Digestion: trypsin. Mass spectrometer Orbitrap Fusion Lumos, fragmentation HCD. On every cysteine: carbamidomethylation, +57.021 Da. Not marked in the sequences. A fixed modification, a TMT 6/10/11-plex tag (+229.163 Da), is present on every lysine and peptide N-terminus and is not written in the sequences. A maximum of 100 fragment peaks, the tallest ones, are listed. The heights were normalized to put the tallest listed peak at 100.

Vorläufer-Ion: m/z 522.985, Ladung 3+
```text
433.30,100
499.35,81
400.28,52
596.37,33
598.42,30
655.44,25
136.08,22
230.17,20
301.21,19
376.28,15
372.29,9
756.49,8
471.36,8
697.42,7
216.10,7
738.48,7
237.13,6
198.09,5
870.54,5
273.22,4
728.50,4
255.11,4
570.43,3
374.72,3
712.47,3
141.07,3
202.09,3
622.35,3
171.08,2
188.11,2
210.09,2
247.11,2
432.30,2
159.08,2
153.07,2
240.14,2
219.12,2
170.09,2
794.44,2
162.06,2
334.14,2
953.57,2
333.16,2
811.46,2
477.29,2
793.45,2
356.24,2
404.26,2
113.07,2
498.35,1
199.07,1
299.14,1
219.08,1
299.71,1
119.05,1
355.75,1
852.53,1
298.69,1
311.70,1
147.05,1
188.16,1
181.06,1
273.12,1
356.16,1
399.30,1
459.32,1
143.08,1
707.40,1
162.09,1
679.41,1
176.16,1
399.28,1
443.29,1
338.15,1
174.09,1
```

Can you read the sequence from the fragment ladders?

The precursor m/z of 522.985 at charge 3+ translates to a neutral mass of 1565.933 Da.

The y series goes from the C-terminus, and its starting value is water plus a proton (19.018):
y1 376.28: +357.26 = K(+229.16)
y2 433.30: +57.02 = G
y3 596.37: +163.07 = Y
y4 697.42: +101.05 = T
y5 811.46: +114.04 = N
Whole peptide (MH+) minus the last y ion: 755.48 = unidentified residues

We read the b series from the N-terminus, starting from a proton (1.007):
b1 301.21: +300.20 = A with the terminal +229.16
b2 400.28: +99.07 = V
b3 499.35: +99.07 = V
b4 598.42: +99.07 = V
b5 655.44: +57.02 = G
b6 756.49: +101.05 = T
b7 870.54: +114.05 = N

Match = AVVVGTNTYGK, mass (calc.) = 1565.918 Da.

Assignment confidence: firm
Identified fragments:
* 376.28 = y_1
* 433.30 = y_2
* 596.37 = y_3
* 298.69 = y_3^2
* 697.42 = y_4
* 811.46 = y_5
* 301.21 = b_1
* 400.28 = b_2
* 499.35 = b_3
* 598.42 = b_4
* 655.44 = b_5
* 756.49 = b_6
* 870.54 = b_7
* 679.41 = y_4-18
* 793.45 = y_5-18
* 794.44 = y_5-17
* 738.48 = b_6-18
* 852.53 = b_7-18
* 953.57 = b_8-18
* 273.22 = a_1
* 372.29 = a_2
* 471.36 = a_3
* 570.43 = a_4
* 728.50 = a_6
* 141.07 = int. GT-18
* 159.08 = int. GT
* 188.11 = int. TN-28
* 198.09 = int. TN-18
* 216.10 = int. TN
* 255.11 = int. GTN-18
* 273.12 = int. GTN
* 136.08 = immonium Y
* 230.17 = cleaved tag